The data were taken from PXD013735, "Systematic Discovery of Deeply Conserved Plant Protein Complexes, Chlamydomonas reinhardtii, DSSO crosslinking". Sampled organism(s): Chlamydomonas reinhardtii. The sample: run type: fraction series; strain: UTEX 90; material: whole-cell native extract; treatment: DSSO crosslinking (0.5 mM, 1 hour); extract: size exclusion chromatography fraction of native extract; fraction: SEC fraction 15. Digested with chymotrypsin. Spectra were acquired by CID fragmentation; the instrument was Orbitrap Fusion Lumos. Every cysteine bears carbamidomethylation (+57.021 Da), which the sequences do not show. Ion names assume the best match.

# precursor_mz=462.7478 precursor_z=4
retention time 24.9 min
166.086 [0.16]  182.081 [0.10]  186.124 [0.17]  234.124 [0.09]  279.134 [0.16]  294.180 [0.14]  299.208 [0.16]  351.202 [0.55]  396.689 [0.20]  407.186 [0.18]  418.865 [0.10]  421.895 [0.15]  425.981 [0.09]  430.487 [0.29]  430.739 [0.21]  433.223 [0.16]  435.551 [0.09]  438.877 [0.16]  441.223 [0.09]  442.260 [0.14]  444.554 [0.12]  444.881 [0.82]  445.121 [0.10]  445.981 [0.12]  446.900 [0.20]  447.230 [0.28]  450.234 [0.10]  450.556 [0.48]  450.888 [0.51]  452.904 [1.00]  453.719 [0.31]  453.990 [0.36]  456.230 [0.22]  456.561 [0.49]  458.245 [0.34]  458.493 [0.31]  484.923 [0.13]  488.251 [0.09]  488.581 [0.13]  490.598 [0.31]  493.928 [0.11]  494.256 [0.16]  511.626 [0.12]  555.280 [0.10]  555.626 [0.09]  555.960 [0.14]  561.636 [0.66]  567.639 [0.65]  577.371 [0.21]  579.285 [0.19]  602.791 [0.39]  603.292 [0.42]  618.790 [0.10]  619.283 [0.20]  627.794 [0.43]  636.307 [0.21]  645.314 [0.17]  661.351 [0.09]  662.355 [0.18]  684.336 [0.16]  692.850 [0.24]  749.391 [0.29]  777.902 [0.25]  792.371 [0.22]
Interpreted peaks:
166.086  y1
294.180  y2
299.208  internal-LGK
351.202  y3
430.487  y15^4
430.739  y15^4 iso1
458.245  prec-H2O^4
458.493  prec-NH3^4
511.626  y13^3
561.636  b15^3
577.371  y5
579.285  b10^2
627.794  b11-NH3^2
636.307  b11^2
684.336  b12-NH3^2
692.850  b12^2
749.391  b13^2
777.902  b14^2
Top hit: EGERARTKDNNLLGKF (90%)
Elemental formula: C78H130N26O26; Monoisotopic mass: 1846.9650 Da; Error: -1.5 ppm; Explained intensity: 31%; Bonds covered: 8 of 15; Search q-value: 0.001; Observed mass: 1846.962 Da; Order not shown by the fragments: G2-E3, R4-N10